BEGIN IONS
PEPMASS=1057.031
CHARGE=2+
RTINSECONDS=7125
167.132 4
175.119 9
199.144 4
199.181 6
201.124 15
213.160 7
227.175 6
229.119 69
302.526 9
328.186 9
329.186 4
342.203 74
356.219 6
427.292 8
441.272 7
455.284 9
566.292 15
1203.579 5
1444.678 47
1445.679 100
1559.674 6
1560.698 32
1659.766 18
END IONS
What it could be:
* VELLVDPGSFVEFDEYVR | 0.90
Modified residues: none | Chemical formula: C98H145N21O31 | Monoisotopic mass: 2112.0415 Da | Share of listed intensity explained: 62% | Residues the ladder does not order: V1-E2, V5-D6, P7-S9, F10-D14, E15-V17
Identified fragments: 175.119: y1 +R | 566.292: y4 +EYV | 1203.579: y9 | 1444.678: y12 +PGS | 229.119: b2 +VE | 342.203: b3 +L | 455.284: b4 +L | 201.124: a2 | 427.292: a4 | 199.181: int(LL-CO) | 213.160: int(LV) | 227.175: int(LL) | 328.186: int(LVD) | 356.219: int(ELL) | 441.272: int(LLVD)

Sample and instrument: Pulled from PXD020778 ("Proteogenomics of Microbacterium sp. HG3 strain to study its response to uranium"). Derived from Microbacterium sp. Sample conditions: strain: HG3. Enzyme used for proteolysis: trypsin. Instrument | Q Exactive HF.